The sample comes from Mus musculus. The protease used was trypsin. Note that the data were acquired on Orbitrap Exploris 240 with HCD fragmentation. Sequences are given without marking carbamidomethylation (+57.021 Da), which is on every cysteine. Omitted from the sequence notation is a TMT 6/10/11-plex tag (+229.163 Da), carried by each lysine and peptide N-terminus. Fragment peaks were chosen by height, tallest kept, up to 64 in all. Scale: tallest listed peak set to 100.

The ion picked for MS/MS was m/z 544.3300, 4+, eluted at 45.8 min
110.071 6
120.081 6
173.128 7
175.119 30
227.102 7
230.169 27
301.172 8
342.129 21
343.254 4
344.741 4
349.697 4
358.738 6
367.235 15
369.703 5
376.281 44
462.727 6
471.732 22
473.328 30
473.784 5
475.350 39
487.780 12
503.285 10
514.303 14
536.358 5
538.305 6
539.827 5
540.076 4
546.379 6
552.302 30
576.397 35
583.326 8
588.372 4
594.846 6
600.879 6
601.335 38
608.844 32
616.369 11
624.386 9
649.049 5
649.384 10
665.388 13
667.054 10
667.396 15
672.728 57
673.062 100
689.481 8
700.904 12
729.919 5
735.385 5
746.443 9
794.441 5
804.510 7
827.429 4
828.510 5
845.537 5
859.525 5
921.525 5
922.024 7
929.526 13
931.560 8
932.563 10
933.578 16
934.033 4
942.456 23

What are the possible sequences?
KEEEELIALKER (99%)

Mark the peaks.
175.119 y1
230.169 intact tag
358.738 b2²⁺
487.780 b4²⁺
536.358 y7²⁺
539.827 parent-H2O⁴⁺
540.076 parent-NH3⁴⁺
552.302 b5²⁺
600.879 y8²⁺
608.844 b6²⁺
624.386 b10³⁺
665.388 b7²⁺
667.396 b11³⁺
700.904 b8²⁺
729.919 y10²⁺
794.441 y11²⁺
828.510 y5-NH3
845.537 y5

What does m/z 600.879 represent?
The signal at m/z 600.879 corresponds to y8²⁺, namely the last 8 residues (ELIALKER), charge 2+.

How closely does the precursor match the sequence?
The calculated value is m/z 544.3304, and the resulting error is -0.8 ppm.

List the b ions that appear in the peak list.
b2, b4, b5, b6, b7, b8, b10 and b11.

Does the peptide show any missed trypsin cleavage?
2, after K1 and K10.